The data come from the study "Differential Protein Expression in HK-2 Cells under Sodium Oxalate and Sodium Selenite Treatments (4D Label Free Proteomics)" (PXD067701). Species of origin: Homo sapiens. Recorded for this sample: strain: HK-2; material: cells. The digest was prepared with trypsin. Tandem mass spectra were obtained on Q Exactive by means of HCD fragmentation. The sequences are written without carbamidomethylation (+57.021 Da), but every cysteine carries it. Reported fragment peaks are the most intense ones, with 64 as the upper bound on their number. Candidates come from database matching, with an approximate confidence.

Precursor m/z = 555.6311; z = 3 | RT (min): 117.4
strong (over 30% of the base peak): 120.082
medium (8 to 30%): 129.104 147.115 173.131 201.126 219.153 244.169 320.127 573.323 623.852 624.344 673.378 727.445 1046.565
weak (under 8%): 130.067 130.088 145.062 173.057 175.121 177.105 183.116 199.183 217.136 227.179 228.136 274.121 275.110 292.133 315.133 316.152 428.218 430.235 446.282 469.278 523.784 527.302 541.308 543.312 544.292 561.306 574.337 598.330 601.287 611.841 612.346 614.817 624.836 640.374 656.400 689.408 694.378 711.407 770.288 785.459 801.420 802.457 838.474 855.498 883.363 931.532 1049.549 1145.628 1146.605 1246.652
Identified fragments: y1 147.115 | y3 446.282 | y4 561.306 | y5 689.408 | y7 931.532 | y8 1046.565 | y8(2+) 523.784 | y9 1145.628 | y9(2+) 573.323 | y10(2+) 623.852 | y11(2+) 673.378 | b2 173.057 | b3 320.127 | y1-H2O 129.104 | y1-NH3 130.088 | y4-NH3 544.292 | y6-NH3 785.459 | b11-H2O(2+) 601.287 | a2 145.062 | a3 292.133 | int. VT-CO 173.131 | int. VT-H2O 183.116 | int. VT 201.126 | int. TVD 316.152 | F immonium 120.082
What it could be:
- DGFVTVDELKDWIK, very high, 99%
Mods: none
Theoretical neutral mass: 1663.8457 Da
Share of listed intensity explained: 62%
Cleavages seen: 10 of 13
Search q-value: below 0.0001
From protein: Calumenin (CALU, O43852)
Position in protein: 85-98
Precursor neutral mass: 1663.871 Da
Order taken from the database: D1-G2, E8-L9, W12-I13
Further peaks fit a co-eluting peptide: INEAIVAVQAIIADPK, 3+, precursor 555.67. Ions: b2 228.136 | y2 244.169 | b4 428.218 | y4 430.235 | b6 640.374 | y6 656.400 | b7 711.407 | y7 727.445 | y8 855.498